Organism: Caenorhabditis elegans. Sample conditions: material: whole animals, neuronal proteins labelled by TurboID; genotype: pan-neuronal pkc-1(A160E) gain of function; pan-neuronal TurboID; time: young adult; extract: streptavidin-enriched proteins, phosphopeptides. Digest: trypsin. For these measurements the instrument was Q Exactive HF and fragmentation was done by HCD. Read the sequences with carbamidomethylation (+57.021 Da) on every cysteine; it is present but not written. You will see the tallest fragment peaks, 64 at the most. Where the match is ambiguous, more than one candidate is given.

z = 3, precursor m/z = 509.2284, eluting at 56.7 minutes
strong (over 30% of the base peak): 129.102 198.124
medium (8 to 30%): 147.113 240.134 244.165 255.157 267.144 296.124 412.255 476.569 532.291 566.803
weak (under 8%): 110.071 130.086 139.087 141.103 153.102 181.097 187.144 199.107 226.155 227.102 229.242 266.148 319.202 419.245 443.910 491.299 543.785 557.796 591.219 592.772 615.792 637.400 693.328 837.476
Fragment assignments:
147.11  y1 +K
244.17  y2 +P
412.26  y4 +PA
255.16  y5^2+ +P
637.40  y6 +K
319.20  y6^2+
837.48  y8 +AE
419.25  y8^2+
532.29  y10^2+ +PE
615.79  y11^2+ +S[+79.9663]
129.10  y1-H2O
130.09  y1-NH3
226.16  y2-H2O
566.80  y11-H3PO4^2+
198.12  b2-H3PO4
591.22  b5-H3PO4
592.77  b11-H3PO4^2+
476.57  parent-H3PO4^3+
199.11  internal-PE-CO
227.10  internal-PE
266.15  internal-PPA
Ranking:
* S[+79.9663]KS[+79.9663]PEAEKPPAPK (almost certain)
Modifications: phosphorylation on S1 and phosphorylation on S3; Calculated mass: 1524.6626 Da; Bonds covered: 8 of 12; Measured neutral mass: 1524.663 Da